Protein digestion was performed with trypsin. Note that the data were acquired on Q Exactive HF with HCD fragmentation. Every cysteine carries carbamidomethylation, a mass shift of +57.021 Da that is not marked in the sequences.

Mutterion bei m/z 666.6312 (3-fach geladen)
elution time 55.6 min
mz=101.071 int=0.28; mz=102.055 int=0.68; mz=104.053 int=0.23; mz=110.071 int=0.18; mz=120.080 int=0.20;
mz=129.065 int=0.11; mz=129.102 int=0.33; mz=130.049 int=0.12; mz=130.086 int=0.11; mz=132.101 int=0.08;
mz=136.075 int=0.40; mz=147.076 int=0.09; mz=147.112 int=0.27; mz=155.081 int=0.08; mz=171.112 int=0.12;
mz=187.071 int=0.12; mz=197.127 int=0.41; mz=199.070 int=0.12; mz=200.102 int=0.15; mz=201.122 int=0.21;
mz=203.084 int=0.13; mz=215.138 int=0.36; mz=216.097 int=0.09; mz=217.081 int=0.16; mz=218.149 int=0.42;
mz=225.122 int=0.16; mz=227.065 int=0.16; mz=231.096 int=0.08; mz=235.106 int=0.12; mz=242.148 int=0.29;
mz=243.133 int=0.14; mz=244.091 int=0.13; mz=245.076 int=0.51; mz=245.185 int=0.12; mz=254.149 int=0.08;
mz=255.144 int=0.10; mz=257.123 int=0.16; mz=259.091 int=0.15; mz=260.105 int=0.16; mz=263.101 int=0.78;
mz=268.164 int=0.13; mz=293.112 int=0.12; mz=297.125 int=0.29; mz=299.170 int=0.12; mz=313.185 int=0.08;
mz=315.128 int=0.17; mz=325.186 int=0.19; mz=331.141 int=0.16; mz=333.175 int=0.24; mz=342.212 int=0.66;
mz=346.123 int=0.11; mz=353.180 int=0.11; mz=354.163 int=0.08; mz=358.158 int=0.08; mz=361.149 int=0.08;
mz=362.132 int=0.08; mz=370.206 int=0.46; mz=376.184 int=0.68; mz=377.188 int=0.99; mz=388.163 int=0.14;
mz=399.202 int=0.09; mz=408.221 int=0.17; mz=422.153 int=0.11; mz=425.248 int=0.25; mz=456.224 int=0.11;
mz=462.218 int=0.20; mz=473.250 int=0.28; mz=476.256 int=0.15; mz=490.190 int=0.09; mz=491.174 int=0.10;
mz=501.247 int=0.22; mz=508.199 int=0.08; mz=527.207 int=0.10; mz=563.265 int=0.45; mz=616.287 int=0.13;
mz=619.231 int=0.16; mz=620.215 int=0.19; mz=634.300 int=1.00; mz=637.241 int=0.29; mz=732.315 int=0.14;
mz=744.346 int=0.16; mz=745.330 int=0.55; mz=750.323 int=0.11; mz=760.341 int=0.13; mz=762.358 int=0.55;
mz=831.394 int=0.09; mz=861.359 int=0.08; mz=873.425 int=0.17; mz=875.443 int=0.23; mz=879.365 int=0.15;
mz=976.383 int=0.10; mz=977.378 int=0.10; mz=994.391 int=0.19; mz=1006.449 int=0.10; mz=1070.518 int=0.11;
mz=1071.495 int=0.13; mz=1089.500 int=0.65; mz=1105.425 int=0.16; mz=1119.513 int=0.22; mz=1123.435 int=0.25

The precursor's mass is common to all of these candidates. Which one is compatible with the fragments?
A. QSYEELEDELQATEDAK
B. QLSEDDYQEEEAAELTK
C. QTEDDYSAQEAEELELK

A fits best.

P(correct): 0.99
Ions assigned: 147.112 y1 | 218.149 y2 | 333.175 y3 | 462.218 y4 | 563.265 y5 | 634.300 y6 | 762.358 y7 | 875.443 y8 | 1119.513 y10 | 216.097 b2 | 508.199 b4 | 637.241 b5 | 750.323 b6 | 879.365 b7 | 994.391 b8 | 1123.435 b9 | 129.102 y1-H2O | 130.086 y1-NH3 | 201.122 y2-NH3 | 616.287 y6-H2O | 744.346 y7-H2O | 745.330 y7-NH3 | 199.070 b2-NH3 | 361.149 b3-H2O | 362.132 b3-NH3 | 490.190 b4-H2O | 491.174 b4-NH3 | 619.231 b5-H2O | 620.215 b5-NH3 | 732.315 b6-H2O | 861.359 b7-H2O | 976.383 b8-H2O | 977.378 b8-NH3 | 1105.425 b9-H2O | 101.071 a1 | 313.185 int(LQA) | 346.123 int(TED) | 358.158 int(LED) | 422.153 int(YEE) | 102.055 immonium E | 136.075 immonium Y